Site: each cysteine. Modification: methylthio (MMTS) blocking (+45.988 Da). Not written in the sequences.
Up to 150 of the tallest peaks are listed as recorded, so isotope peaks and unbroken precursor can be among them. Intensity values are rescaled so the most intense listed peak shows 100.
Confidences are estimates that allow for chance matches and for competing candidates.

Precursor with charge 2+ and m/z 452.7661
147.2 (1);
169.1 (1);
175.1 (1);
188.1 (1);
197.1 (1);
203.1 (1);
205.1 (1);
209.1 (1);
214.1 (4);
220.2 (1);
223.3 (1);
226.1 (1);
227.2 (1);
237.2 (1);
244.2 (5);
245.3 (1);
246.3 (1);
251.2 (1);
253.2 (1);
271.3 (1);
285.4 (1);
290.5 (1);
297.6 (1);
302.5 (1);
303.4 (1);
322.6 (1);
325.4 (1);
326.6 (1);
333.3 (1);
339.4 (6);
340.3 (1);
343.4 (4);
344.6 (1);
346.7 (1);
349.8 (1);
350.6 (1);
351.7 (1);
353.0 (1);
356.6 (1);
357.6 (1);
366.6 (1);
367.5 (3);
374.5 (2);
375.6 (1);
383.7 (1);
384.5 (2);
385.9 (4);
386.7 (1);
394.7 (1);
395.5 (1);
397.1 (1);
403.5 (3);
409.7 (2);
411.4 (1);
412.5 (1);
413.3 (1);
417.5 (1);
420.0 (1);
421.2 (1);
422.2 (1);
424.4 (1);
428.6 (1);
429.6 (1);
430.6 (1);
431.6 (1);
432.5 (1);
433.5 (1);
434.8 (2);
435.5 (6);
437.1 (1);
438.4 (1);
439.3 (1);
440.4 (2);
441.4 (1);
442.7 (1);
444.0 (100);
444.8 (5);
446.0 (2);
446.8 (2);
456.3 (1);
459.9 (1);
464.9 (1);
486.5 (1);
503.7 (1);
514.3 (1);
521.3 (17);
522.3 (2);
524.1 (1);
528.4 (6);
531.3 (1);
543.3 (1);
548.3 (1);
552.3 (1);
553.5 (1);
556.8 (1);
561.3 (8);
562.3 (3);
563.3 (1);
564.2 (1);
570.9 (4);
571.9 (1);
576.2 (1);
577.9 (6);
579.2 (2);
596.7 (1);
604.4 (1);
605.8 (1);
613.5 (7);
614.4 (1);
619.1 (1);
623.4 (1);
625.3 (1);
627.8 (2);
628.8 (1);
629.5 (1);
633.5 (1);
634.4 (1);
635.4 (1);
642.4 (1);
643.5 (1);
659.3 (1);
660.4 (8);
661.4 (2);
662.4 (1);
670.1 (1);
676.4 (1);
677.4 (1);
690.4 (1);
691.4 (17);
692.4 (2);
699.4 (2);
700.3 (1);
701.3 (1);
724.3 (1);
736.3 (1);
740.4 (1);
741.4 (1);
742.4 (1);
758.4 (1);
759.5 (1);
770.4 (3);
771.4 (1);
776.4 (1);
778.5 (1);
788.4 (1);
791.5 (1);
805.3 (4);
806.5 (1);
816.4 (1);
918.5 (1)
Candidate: VNGLFQVK
P(correct): 99%
Elemental formula: C42H69N11O11
Precursor error: -0.2 ppm
Matched intensity: 47%
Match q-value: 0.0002
Observed mass: 903.518 Da
Order not fixed by the main ion series: G3-L4, F5-K8
What each peak is:
214.1 b2
444.0 parent-H2O++
521.3 y4
522.3 y4 isotope
691.4 y6
692.4 y6 isotope
805.3 y7
806.5 y7 isotope

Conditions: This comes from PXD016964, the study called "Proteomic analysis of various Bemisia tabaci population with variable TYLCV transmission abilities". Taxon: Bemisia tabaci. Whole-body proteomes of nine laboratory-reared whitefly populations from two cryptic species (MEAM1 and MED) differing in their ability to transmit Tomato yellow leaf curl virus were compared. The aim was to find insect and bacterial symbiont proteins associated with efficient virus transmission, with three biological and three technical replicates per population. Recorded for this sample: material: whole adult insects; medium: cotton seedlings. Digestion: trypsin. For these measurements the instrument was LTQ Orbitrap Velos. Fragments were measured at unit resolution, so match them within 0.5 m/z.